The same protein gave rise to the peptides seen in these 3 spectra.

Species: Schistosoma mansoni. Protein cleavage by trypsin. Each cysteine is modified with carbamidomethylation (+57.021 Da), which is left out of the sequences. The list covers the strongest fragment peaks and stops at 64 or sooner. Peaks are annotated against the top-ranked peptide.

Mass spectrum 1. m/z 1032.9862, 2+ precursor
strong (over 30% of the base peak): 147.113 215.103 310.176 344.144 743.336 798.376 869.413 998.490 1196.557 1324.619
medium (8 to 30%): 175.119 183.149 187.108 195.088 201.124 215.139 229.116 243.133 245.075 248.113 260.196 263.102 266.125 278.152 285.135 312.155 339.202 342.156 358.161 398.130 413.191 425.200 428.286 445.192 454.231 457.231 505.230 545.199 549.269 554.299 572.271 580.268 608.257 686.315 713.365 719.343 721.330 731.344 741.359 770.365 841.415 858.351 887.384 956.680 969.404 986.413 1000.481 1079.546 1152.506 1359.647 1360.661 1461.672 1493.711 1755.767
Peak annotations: [(147.113, "y1"), (310.176, "y2"), (425.200, "y3"), (572.271, "y4"), (686.315, "y5"), (743.336, "y6"), (986.413, "y8"), (1196.557, "y10"), (1324.619, "y12"), (1461.672, "y13"), (731.344, "y13++"), (215.103, "b2"), (344.144, "b3"), (457.231, "b4"), (741.359, "b6"), (798.376, "b7"), (869.413, "b8"), (1079.546, "b10"), (1493.711, "b14"), (969.404, "y8-NH3"), (187.108, "a2"), (713.365, "a6"), (841.415, "a8"), (195.088, "int(HG)"), (215.139, "int(EL-CO)"), (243.133, "int(EL)"), (245.075, "int(DE)"), (263.102, "int(FD)"), (266.125, "int(HGA)"), (285.135, "int(FH)"), (339.202, "int(PIQ)"), (342.156, "int(FHG)"), (358.161, "int(DEL)"), (413.191, "int(FHGA)"), (454.231, "int(PIQD)"), (505.230, "int(DELF)")]
Rank 1: VDELFHGAPIQDGNFDYK
ID confidence: firm, 99%

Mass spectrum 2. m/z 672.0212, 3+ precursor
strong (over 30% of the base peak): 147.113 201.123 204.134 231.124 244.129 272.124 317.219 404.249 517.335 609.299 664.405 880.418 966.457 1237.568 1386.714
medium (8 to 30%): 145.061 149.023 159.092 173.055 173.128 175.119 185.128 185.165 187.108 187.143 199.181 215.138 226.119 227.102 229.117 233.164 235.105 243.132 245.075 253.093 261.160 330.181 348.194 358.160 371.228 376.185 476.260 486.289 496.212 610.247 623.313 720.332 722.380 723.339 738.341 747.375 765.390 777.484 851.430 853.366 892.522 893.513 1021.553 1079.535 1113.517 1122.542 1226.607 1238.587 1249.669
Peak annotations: [(147.113, "y1"), (204.134, "y2"), (317.219, "y3"), (404.249, "y4"), (517.335, "y5"), (664.405, "y6"), (777.484, "y7"), (892.522, "y8"), (1021.553, "y9"), (1249.669, "y11"), (1386.714, "y12"), (173.055, "b2"), (272.124, "b3"), (765.390, "b7"), (880.418, "b8"), (1122.542, "b10"), (1237.568, "b11"), (187.108, "y2-NH3"), (747.375, "b7-H2O"), (145.061, "a2"), (244.129, "a3"), (173.128, "int(IS-CO)"), (201.123, "int(IS)"), (215.138, "int(LE-CO)"), (229.117, "int(ID)"), (233.164, "int(IF-CO)"), (243.132, "int(LE)"), (245.075, "int(ED)"), (253.093, "int(HD)"), (261.160, "int(IF)"), (330.181, "int(FIS-H2O)"), (348.194, "int(FIS)"), (358.160, "int(DLE)"), (371.228, "int(ISLG)"), (376.185, "int(DIF)"), (496.212, "int(DKHD)")]
Rank 1: DGVIDKHDLEDIFISLGK
ID confidence: firm, 99%

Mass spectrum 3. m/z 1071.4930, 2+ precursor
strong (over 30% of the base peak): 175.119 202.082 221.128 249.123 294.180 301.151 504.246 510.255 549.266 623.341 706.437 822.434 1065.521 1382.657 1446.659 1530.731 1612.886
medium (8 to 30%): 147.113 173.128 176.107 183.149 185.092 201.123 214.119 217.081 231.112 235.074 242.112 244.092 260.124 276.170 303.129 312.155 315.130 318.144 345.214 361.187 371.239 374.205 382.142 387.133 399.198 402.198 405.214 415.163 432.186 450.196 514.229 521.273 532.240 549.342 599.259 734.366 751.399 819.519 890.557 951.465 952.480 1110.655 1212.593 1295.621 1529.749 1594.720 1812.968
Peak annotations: [(147.113, "y1"), (294.180, "y2"), (510.255, "y4"), (623.341, "y5"), (751.399, "y6"), (822.434, "y7"), (1065.521, "y9"), (1212.593, "y10"), (1446.659, "y12"), (249.123, "b2"), (450.196, "b4"), (549.266, "b5"), (276.170, "y2-H2O"), (405.214, "y3-H2O"), (734.366, "y6-NH3"), (1295.621, "y11-CH4SO"), (1382.657, "y12-CH4SO"), (231.112, "b2-H2O"), (318.144, "b3-H2O"), (432.186, "b4-H2O"), (532.240, "b5-NH3"), (221.128, "a2"), (521.273, "a5"), (173.128, "int(IS-CO)"), (201.123, "int(IS)"), (202.082, "int(SN)"), (214.119, "int(NV)"), (217.081, "int(SE)"), (235.074, "int(SM[+15.9949])"), (244.092, "int(NE)"), (301.151, "int(SNV)"), (303.129, "int(TSN)"), (315.130, "int(NEA)"), (361.187, "int(NVF)"), (382.142, "int(FSM[+15.9949])"), (402.198, "int(TSNV)")]
Rank 1: FTSNVFSM[+15.9949]FNEAQISEFK
ID confidence: firm, 99%

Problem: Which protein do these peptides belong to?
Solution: Myosin regulatory light chain ef-hand protein (A0A5K4FCT1).

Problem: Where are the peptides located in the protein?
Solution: FTSNVFSMFNEAQISEFK (17-34), DGVIDKHDLEDIFISLGK (45-62), VDELFHGAPIQDGNFDYK (138-155).

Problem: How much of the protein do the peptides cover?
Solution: A total of 54 of 175 residues (31%).